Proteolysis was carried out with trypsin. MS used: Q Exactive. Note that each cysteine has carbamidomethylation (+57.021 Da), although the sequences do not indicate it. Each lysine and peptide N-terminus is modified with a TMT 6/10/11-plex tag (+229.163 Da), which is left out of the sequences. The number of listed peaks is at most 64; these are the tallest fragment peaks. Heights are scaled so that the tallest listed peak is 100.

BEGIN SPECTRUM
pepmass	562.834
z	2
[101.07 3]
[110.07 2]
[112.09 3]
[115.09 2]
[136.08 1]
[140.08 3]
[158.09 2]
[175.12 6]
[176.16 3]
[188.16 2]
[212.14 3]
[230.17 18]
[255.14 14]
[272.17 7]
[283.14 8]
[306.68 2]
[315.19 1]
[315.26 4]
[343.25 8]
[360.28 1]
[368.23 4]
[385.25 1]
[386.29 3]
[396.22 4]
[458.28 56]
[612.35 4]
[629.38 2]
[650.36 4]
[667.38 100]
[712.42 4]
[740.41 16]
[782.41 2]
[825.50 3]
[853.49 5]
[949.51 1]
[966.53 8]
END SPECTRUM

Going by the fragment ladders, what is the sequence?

Given a precursor m/z of 562.834 and a charge of 2+, the neutral mass equals 1123.653 Da.

y series, read from the C-terminus, beginning at water plus a proton (19.018):
y1 175.12: +156.10 = R
y2 272.17: +97.05 = P
y3 385.25: +113.08 = L/I
y(n) 667.38: +282.13 = a gap that this step does not resolve
y(n) 782.41: +115.03 = D
Mass difference, last y ion to MH+: 342.25 = L/I with the terminal +229.16

b series from the N-terminal end, starting value H+ (1.007):
b1 343.25: +342.24 = L/I with the terminal +229.16
b2 458.28: +115.03 = D
b4 612.35: +154.07 = perhaps G + P (order unknown)
b5 740.41: +128.06 = Q
b6 853.49: +113.08 = L/I
MH+ minus water minus the last b ion: 253.16 = perhaps P + R (order unknown)

Combined: LD[154.07 Da]QLPR. These steps give only the mass of each gap. Any L could be I.

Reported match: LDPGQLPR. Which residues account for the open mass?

Gap 154.07 -> PG (154.074)
Peptide mass: 1123.655 Da (calculated).

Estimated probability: 99%
Matched peaks: 101.07 = imm. Q; 112.09 = imm. R-NH3; 158.09 = y1-NH3; 175.12 = y1; 230.17 = cleaved tag; 255.14 = y2-NH3; 272.17 = y2; 283.14 = PGQ internal; 315.26 = a1; 343.25 = b1; 368.23 = y3-NH3; 385.25 = y3; 396.22 = PGQL internal; 458.28 = b2; 612.35 = b4; 650.36 = y6-NH3; 667.38 = y6; 712.42 = a5; 740.41 = b5; 782.41 = y7; 825.50 = a6; 853.49 = b6